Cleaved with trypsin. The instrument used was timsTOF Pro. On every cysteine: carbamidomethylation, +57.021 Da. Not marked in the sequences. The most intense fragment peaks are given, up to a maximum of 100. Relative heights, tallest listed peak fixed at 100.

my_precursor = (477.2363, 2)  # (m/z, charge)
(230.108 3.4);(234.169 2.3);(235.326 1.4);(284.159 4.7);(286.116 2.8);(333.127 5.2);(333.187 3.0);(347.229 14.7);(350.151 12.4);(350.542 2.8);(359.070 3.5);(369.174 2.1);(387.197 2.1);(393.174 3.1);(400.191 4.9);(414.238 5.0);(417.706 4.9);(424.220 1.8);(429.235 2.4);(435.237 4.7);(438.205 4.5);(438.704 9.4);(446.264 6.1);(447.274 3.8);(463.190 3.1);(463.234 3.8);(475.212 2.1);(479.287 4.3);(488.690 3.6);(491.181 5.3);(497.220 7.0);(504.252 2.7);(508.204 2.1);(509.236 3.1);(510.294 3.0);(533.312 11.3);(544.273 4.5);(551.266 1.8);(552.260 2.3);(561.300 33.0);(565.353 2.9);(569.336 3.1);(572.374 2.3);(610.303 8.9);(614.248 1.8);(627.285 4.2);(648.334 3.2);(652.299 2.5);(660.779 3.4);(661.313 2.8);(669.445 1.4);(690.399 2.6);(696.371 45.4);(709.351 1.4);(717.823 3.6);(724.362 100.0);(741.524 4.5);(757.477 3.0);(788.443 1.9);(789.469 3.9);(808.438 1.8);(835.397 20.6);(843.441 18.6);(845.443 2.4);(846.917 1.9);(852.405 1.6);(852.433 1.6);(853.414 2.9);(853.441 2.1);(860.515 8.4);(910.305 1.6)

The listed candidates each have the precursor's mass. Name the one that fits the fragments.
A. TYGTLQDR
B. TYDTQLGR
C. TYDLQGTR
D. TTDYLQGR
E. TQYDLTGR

Answer E: TQYDLTGR. The counts of b and y ions that match are 1 for A, 1 for B, 2 for C, 1 for D and 7 for E.

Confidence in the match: 0.98
Peak labels: 724.362 is y_6 | 561.300 is y_5 | 835.397 is y_7-NH3 | 446.264 is y_4 | 491.181 is b_4-NH3 | 417.706 is y_7-H2O++ | 544.273 is y_5-NH3 | 393.174 is b_3 | 333.187 is y_3 | 508.204 is b_4 | 852.433 is y_7